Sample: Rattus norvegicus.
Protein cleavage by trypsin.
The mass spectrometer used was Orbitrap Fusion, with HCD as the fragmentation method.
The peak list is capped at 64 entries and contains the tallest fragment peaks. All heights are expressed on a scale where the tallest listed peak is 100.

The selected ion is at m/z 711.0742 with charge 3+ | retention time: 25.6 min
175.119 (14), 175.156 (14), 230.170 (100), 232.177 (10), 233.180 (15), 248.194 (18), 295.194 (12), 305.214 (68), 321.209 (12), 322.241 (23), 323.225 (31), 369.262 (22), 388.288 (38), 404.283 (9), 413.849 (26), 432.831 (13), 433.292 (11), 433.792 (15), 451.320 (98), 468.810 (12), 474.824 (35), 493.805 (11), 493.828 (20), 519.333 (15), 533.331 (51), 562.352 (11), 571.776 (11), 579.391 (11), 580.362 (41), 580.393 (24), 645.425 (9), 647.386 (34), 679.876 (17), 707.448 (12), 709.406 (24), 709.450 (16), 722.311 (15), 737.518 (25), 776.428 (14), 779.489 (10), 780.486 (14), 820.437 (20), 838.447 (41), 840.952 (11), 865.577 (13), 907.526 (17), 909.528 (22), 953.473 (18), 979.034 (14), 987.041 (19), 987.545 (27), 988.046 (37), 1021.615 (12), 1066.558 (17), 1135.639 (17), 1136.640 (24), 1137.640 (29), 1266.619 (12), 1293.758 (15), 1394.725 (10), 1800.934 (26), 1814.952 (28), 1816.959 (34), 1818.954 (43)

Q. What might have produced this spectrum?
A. (tmtpro)-K(tmtpro)QAELDEEEK(tmtpro) (0.99)

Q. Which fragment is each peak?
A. y_1 = 451.320, intact tag = 305.214, b_4 2+ = 533.331, y_2 = 580.362, y_4 = 838.447, b_6 2+ = 647.386, b_1 = 737.518, y_3 = 709.406, b_1 2+ = 369.262, y_4-H2O = 820.437, y_5 = 953.473, y_6 = 1066.558, b_6 = 1293.758, b_8 2+ = 776.428, b_2 = 865.577, b_3 2+ = 468.810, y_2-H2O = 562.352, b_9 2+ = 840.952, b_2 2+ = 433.292

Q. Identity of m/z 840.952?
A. The identity of the m/z 840.952 peak is b_9 2+: the first 9 residues (KQAELDEEE), charge 2+.

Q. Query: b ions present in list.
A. b1, b2, b3, b4, b6, b8 and b9.

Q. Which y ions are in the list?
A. y1, y2, y3, y4, y5 and y6.